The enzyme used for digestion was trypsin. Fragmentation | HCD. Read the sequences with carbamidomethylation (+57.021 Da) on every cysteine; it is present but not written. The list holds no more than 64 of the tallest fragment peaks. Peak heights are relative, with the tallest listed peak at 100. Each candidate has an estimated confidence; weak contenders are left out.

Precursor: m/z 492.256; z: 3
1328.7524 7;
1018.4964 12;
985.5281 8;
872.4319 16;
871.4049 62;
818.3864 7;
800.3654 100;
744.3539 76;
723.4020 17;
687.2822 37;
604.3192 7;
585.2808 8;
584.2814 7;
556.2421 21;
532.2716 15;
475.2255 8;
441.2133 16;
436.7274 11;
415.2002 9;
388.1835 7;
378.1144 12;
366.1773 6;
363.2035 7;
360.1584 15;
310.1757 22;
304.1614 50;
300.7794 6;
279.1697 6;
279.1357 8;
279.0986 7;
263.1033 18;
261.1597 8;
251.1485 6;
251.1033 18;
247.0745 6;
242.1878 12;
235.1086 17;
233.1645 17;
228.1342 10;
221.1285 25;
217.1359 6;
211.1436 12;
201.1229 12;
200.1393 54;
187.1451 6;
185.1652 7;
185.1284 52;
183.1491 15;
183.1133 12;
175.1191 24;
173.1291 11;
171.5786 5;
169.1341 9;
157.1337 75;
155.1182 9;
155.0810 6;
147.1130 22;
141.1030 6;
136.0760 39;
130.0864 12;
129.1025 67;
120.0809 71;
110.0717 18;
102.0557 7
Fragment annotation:
ion	m/z
imm(E)	102.0557
imm(F)	120.0809
y1	175.1191
a2	200.1393
b2	228.1342
y2	304.1614
y7++	436.7274
y4	532.2716
y6	744.3539
y8	985.5281
Candidate peptides:
#1 NLDFLKPDLDER | high, 99%
PTMs: none
Calculated monoisotopic mass: 1473.7464 Da
Explained intensity: 25%
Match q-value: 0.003
Precursor neutral mass: 1473.746 Da
Termini: one end was not made by the enzyme
Order taken from the database: N1-L2, D3-F4, P7-D8, L9-D10